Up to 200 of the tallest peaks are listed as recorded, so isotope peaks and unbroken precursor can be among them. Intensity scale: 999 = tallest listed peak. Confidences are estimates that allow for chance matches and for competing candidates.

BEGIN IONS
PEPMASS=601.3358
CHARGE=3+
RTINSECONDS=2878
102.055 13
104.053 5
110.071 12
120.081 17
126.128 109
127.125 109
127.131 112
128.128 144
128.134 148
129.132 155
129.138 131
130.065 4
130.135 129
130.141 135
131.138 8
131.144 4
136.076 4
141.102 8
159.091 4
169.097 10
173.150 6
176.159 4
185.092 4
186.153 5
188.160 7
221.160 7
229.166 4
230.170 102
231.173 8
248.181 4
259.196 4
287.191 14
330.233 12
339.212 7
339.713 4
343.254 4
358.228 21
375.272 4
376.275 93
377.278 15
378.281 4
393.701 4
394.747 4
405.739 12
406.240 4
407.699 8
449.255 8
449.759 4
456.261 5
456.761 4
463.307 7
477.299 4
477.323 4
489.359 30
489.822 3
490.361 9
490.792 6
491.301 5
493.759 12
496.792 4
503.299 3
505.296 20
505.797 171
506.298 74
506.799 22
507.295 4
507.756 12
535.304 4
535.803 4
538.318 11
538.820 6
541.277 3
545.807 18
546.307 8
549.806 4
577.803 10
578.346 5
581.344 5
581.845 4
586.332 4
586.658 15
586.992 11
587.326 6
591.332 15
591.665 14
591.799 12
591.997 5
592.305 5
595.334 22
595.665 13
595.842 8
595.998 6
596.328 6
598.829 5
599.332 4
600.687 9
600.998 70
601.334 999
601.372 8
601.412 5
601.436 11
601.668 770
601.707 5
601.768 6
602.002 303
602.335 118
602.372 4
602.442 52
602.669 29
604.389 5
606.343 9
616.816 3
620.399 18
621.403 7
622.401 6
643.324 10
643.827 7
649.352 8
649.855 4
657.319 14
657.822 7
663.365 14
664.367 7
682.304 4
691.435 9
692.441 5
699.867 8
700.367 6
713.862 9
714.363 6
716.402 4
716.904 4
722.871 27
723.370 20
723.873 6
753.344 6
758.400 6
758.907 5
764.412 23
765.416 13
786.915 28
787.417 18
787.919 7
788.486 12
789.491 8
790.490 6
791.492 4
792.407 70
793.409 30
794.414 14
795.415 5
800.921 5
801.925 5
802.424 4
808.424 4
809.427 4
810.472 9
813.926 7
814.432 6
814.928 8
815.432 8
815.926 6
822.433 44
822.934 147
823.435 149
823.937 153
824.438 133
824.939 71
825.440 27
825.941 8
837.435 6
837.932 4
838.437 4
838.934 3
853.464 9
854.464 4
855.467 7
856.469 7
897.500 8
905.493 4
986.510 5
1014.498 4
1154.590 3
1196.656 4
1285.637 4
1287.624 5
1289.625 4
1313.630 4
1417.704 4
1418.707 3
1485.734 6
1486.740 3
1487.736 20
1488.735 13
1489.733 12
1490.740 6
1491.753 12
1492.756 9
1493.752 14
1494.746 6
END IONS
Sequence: unassigned

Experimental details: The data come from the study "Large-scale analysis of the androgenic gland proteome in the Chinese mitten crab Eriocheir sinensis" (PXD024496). The sample originates from Eriocheir sinensis. Sample conditions: material: androgenic gland. The sample was digested using trypsin. Instrument: Q Exactive HF, HCD.